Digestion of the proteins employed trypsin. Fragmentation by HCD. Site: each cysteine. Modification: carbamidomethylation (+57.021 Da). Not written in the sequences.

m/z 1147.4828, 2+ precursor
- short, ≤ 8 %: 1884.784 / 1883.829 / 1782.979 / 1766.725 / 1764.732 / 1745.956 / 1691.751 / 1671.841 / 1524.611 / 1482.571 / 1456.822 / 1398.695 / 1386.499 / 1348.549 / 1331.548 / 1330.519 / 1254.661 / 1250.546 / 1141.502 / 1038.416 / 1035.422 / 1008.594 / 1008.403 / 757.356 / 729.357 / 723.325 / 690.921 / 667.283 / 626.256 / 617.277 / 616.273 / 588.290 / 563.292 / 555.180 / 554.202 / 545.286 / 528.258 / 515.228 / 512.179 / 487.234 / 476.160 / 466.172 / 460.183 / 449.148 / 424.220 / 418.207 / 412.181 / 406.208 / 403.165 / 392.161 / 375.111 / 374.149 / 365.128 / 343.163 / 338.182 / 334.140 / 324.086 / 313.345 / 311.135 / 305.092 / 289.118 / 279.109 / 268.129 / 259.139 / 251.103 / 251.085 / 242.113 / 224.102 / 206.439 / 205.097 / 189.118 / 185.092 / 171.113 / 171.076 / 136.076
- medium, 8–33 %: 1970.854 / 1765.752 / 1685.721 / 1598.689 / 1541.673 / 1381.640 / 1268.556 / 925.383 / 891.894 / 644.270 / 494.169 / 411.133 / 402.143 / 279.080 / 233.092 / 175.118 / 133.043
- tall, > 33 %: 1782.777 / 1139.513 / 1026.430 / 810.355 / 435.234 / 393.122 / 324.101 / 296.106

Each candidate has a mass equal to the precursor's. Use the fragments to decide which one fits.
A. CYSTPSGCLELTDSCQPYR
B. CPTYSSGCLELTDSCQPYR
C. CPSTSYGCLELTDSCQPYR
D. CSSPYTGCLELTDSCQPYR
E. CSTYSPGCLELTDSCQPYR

Choice A, CYSTPSGCLELTDSCQPYR. Ion matches (b and y): 21 for A, 14 for B, 13 for C, 13 for D and 16 for E.

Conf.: confident
Annotation:
296.11  a2
1782.78  y15
810.36  y6
324.10  b2
393.12  b3-H2O
1026.43  y8
1139.51  y9
435.23  y3
1268.56  y10
411.13  b3
1381.64  y11
494.17  b4-H2O
1598.69  y13
925.38  y7
133.04  a1
1685.72  y14
402.14  int PSGC
891.89  y15++
1541.67  y12
644.27  int PSGCLE
1970.85  y17
233.09  int YS-H2O
175.12  y1
1765.75  y15-NH3
1883.83  y16
515.23  int PSGCL
563.29  y4
723.33  y5
136.08  Y immonium
545.29  y4-H2O
1250.55  y10-H2O
418.21  y3-NH3
305.09  int SGC
185.09  int PS
460.18  int GCLE
338.18  y2
242.11  int PSG
224.10  int PSG-H2O
512.18  b4
251.10  int YS
403.17  int CLE
343.16  int TPSG